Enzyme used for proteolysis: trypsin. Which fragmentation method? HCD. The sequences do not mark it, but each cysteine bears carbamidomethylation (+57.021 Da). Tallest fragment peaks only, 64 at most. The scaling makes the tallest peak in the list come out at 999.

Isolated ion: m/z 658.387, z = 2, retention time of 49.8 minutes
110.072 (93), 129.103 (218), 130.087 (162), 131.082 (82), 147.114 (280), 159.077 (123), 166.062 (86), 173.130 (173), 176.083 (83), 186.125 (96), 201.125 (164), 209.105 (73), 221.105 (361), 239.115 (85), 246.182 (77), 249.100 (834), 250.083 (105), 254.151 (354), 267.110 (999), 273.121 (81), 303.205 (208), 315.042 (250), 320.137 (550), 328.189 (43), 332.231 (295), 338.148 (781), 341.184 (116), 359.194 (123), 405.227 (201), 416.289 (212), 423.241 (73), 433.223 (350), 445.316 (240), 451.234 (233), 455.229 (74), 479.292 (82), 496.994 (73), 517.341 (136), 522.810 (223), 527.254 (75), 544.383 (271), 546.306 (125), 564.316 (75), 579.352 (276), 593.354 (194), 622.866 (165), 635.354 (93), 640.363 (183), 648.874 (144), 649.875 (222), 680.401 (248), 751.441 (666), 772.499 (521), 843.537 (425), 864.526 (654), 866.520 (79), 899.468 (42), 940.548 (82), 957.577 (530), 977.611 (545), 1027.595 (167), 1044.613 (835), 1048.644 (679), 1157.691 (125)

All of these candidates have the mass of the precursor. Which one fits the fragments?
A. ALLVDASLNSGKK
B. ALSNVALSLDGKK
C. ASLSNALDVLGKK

Candidate C. Series b and y, matched ions: 3 for A, 5 for B and 15 for C.

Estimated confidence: secure, 99%
Matched peaks: 1044.613 (y10); 957.577 (y9); 772.499 (y7); 843.537 (y8); 254.151 (b3-H2O); 332.231 (y3); 147.114 (y1); 579.352 (y11^2); 544.383 (y5); 445.316 (y4); 522.810 (y10^2); 649.875 (precursor-NH3^2); 129.103 (y1-H2O); 1027.595 (y10-NH3); 622.866 (y12^2); 130.087 (y1-NH3); 1157.691 (y11); 359.194 (b4); 159.077 (b2); 341.184 (b4-H2O); 479.292 (y9^2); 940.548 (y9-NH3); 131.082 (a2); 273.121 (internal SNA); 527.254 (b6-NH3); 455.229 (b5-H2O); 328.189 (internal LDV)